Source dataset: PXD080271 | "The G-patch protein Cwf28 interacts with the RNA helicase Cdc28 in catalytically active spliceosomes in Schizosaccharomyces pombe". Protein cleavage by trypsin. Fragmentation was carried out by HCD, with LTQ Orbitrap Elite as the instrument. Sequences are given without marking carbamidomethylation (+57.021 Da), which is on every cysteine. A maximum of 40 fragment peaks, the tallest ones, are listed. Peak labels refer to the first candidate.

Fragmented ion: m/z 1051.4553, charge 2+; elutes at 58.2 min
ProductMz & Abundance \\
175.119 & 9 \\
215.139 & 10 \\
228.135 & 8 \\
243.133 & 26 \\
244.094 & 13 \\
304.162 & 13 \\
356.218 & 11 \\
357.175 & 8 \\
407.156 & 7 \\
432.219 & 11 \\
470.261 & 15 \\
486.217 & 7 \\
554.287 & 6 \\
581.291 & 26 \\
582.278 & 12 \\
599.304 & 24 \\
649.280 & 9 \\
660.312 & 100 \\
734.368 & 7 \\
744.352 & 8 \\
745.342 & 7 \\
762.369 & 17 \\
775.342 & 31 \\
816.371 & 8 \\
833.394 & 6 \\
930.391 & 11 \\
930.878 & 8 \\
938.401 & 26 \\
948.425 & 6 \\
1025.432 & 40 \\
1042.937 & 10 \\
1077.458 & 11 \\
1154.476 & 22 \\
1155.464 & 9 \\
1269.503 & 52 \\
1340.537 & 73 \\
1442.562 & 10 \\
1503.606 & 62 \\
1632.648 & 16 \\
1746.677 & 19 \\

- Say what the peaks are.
  y1 (175.119); y2 (304.162); y3 (432.219); y5 (660.312); y6 (775.342); y7 (938.401); y8 (1025.432); y9 (1154.476); y10 (1269.503); y11 (1340.537); y12 (1503.606); y13 (1632.648); y14 (1746.677); y15^2 (930.391); b2 (243.133); b3 (356.218); b4 (470.261); b5 (599.304); b6 (762.369); b7 (833.394); b8 (948.425); b9 (1077.458); b5-18 (581.291); b5-17 (582.278); b6-18 (744.352); b6-17 (745.342); b7-17 (816.371); a2 (215.139); a6 (734.368); parent-17^2 (1042.937); internal LN (228.135); internal NE (244.094); internal LNE (357.175); internal NEY (407.156)

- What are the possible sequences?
  ELLNEYADESYDPMQER
Chance of being right: 99%

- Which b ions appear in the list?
  b2, b3, b4, b5, b6, b7, b8 and b9.

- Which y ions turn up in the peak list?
  y1, y2, y3, y5, y6, y7, y8, y9, y10, y11, y12, y13, y14 and y15.

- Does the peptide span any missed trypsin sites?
  No site was missed.